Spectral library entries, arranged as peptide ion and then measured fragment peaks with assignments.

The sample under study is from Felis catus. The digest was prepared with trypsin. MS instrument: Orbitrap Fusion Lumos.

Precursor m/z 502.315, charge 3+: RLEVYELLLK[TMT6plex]
790.407 (100%) b6
489.358 (98%) y2
376.275 (90%) y1
903.490 (47%) b7
602.442 (25%) y3
661.365 (22%) b5
762.412 (20%) a6
875.496 (19%) a7
498.302 (18%) b4
230.169 (16%) tag ion
656.380 (15%)
560.359 (13%)
1016.572 (12%) b8
988.579 (12%) a8
136.075 (11%) imm(Y)
638.369 (10%)
472.296 (9%)
460.278 (9%)
120.080 (9%)
869.489 (8%)
715.528 (7%) y4
399.233 (7%) b3
755.449 (6%)
670.414 (6%)
102.054 (6%) imm(E)
488.356 (6%)
636.427 (5%)
199.180 (5%) internal LL-CO
633.369 (5%) a5
430.286 (4%)
375.271 (4%)
750.470 (4%)
740.441 (4%)
739.437 (4%)
325.184 (4%)
474.287 (4%)
175.118 (3%)
311.186 (3%)
743.448 (3%)
793.421 (3%)
789.430 (3%)
343.254 (3%)
234.123 (3%)
183.149 (3%)
628.387 (3%)
133.043 (3%)
727.456 (3%)
227.175 (3%) internal LL
601.438 (3%)
389.703 (2%)
881.398 (2%)
382.208 (2%) b3-NH3
293.112 (2%) internal YE
359.249 (2%) y1-NH3
280.682 (2%)
630.365 (2%)
778.406 (2%)
470.305 (2%) a4
389.208 (2%)
474.331 (2%)
438.231 (2%)
600.477 (2%)
481.274 (2%) b4-NH3
110.071 (2%)
Probability: 99%

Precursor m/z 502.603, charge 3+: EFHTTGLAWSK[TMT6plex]
463.308 (100%) y2
159.091 (60%) imm(W)
376.276 (58%) y1
173.128 (25%)
230.170 (25%) tag ion
649.388 (23%) y3
470.810 (21%)
110.071 (19%) imm(H)
655.284 (18%) b6-H2O
299.061 (17%)
316.684 (13%) y3-NH3++
857.414 (12%) b8
178.239 (12%)
786.377 (11%) b7
201.123 (9%)
513.335 (9%)
673.294 (9%) b6
187.086 (9%)
839.401 (8%) b8-H2O
132.081 (8%)
136.075 (8%)
669.406 (8%)
120.081 (7%) imm(F)
414.177 (7%) b3
758.382 (7%) a7
768.363 (6%) b7-H2O
637.274 (6%)
740.371 (6%)
170.060 (6%)
415.037 (6%)
239.113 (6%) internal HT
595.306 (5%)
396.166 (5%) b3-H2O
604.319 (5%)
660.407 (5%)
175.119 (5%)
470.314 (5%)
427.740 (5%)
243.133 (5%)
1372.832 (4%)
147.112 (4%)
553.798 (4%)
343.254 (4%)
344.976 (4%)
653.852 (4%)
485.313 (4%)
674.902 (4%)
520.811 (4%)
160.075 (4%)
242.557 (4%)
215.139 (4%)
304.886 (4%)
285.134 (4%) internal FH
248.618 (3%)
338.745 (3%)
297.603 (3%)
167.055 (3%)
310.358 (3%)
147.906 (3%)
238.625 (3%)
101.071 (3%)
178.439 (3%)
149.045 (3%)
122.199 (3%)
Probability: 99%

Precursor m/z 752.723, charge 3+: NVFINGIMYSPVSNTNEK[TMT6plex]
376.276 (100%) y1
704.414 (66%)
491.264 (60%)
230.170 (51%) tag ion
186.124 (51%) a2
921.485 (51%) y6
981.519 (44%)
447.313 (44%)
619.362 (43%) y3
575.372 (42%)
361.187 (39%) b3
505.319 (36%) y2
214.119 (35%) b2
852.478 (32%)
120.081 (29%) imm(F)
136.075 (29%) imm(Y)
723.436 (29%)
169.133 (28%)
426.743 (27%)
610.351 (25%)
1117.606 (25%) y8
720.409 (24%) y4
285.156 (24%) internal ING
817.500 (22%)
834.453 (21%) y5
178.239 (21%)
582.822 (20%)
1135.616 (19%)
1094.601 (19%)
647.341 (18%)
654.378 (18%)
197.128 (17%)
904.456 (16%) y6-NH3
582.317 (16%)
754.429 (14%)
473.329 (14%)
763.380 (13%)
1100.578 (13%) y8-NH3
305.679 (13%)
217.082 (13%)
110.071 (13%)
175.119 (12%)
258.109 (12%)
903.473 (11%) y6-H2O
438.267 (11%)
348.224 (11%)
1311.678 (11%)
1204.634 (11%) y9
362.223 (11%)
102.055 (11%) imm(E)
159.092 (10%)
539.312 (10%)
432.264 (10%)
240.098 (10%)
550.794 (10%) y8-NH3++
169.097 (9%)
772.439 (9%)
1228.673 (9%)
686.403 (9%)
284.161 (9%) internal SPV
1020.545 (9%) y7
548.308 (9%)
645.335 (9%) b6
1161.634 (9%)
Probability: 99%